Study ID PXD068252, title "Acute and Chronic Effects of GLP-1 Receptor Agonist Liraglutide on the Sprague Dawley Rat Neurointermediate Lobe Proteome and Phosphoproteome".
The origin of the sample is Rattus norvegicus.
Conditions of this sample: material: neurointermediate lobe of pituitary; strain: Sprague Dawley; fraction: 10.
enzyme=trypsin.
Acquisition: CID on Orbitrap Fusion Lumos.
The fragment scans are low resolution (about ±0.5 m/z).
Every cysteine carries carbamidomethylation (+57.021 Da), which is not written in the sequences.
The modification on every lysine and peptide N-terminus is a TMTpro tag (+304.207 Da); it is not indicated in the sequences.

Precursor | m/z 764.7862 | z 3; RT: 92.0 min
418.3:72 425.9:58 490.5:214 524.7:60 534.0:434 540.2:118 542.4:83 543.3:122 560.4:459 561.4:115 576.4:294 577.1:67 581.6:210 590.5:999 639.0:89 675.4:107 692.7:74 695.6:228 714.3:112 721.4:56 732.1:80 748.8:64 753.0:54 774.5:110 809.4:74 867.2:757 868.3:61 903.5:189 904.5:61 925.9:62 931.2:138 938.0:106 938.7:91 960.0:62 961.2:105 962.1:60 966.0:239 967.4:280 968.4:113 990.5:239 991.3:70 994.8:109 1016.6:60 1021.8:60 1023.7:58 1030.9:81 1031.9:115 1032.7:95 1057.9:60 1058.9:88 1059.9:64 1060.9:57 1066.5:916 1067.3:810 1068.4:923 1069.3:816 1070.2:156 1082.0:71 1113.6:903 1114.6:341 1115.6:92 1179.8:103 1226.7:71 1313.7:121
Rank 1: LKESLPIEVDQLSGR
Confidence: 99%
Intensity explained: 46% | Organism: Rattus norvegicus
Peak annotations: b5++ 590.5; y10 1113.6; b10++ 867.2; y5 560.4; b4++ 534.0; y10 M+1 1114.6; b7++ 695.6; b3++ 490.5; y8 903.5; b11++ 931.2; y5-NH3 543.3; y12 1313.7; y5 M+1 561.4; y7 774.5; y6 675.4; y14++ 938.0; b5 1179.8; b6++ 639.0; y5-H2O 542.4; b9++ 809.4; b1 418.3; y11 1226.7; y8 M+1 904.5; y9 1016.6; b2++ 425.9